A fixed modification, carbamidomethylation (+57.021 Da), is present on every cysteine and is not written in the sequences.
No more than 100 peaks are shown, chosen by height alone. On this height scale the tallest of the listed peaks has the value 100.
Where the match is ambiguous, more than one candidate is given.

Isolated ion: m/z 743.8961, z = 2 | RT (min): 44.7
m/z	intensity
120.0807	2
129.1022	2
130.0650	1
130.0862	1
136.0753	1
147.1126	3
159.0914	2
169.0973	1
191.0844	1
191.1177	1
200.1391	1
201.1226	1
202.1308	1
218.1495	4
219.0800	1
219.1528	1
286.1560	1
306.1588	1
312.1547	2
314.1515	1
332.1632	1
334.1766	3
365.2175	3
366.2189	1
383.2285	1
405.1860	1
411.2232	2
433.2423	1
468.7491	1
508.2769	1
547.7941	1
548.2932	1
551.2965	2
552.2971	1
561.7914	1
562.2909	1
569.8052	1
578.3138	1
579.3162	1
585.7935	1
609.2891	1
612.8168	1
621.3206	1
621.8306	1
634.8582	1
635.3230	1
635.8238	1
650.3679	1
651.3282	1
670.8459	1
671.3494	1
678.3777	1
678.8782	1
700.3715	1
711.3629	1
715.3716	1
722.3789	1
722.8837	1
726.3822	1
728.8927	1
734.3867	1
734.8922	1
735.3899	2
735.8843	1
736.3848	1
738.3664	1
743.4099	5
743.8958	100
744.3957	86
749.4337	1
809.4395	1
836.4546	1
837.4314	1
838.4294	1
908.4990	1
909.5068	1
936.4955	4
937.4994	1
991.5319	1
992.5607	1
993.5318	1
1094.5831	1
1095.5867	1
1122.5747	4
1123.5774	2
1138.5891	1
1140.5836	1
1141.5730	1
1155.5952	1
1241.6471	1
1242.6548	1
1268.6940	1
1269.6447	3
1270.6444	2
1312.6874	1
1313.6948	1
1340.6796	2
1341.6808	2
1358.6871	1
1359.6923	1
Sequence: MSLYRSVVWFAK
Confidence: almost certain
Chemical formula: C71H107N17O16S
Theoretical neutral mass: 1485.7802 Da
Precursor neutral mass: 1485.778 Da
Order taken from the database: none
Identified fragments: 120.0807 immonium F | 129.1022 y1-18 | 130.0862 y1-17 | 136.0753 immonium Y | 147.1126 y1 | 159.0914 immonium W | 191.0844 a2 | 200.1391 y2-18 | 201.1226 y2-17 | 218.1495 y2 | 219.0800 b2 | 219.1528 y2+i | 286.1560 internal-VW | 314.1515 b3-18 | 332.1632 b3 | 365.2175 y3 | 366.2189 y3+i | 468.7491 b8^2 | 551.2965 y4 | 552.2971 y4+i | 561.7914 b9^2 | 562.2909 b9^2+i | 569.8052 y9-17^2 | 578.3138 y9^2 | 634.8582 y10^2 | 635.3230 b10^2 | 635.8238 b10^2+i | 650.3679 y5 | 651.3282 b5 | 670.8459 b11^2 | 671.3494 b11^2+i | 678.3777 y11^2 | 678.8782 y11^2+i | 734.8922 p-18^2 | 735.3899 p-17^2 | 738.3664 b6 | 743.8958 p^2 | 744.3957 p^2+i | 749.4337 y6 | 836.4546 y7 | 837.4314 b7 | 838.4294 b7+i | 908.4990 a8 | 909.5068 a8+i | 936.4955 b8 | 937.4994 b8+i | 992.5607 y8 | 1094.5831 a9 | 1095.5867 a9+i | 1122.5747 b9 | 1123.5774 b9+i | 1138.5891 y9-17 | 1241.6471 a10 | 1242.6548 a10+i | 1268.6940 y10 | 1269.6447 b10 | 1270.6444 b10+i | 1312.6874 a11 | 1313.6948 a11+i | 1340.6796 b11 | 1341.6808 b11+i

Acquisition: Sample details: run type: standard. Acquired with HCD fragmentation. The peptides are synthetic standards.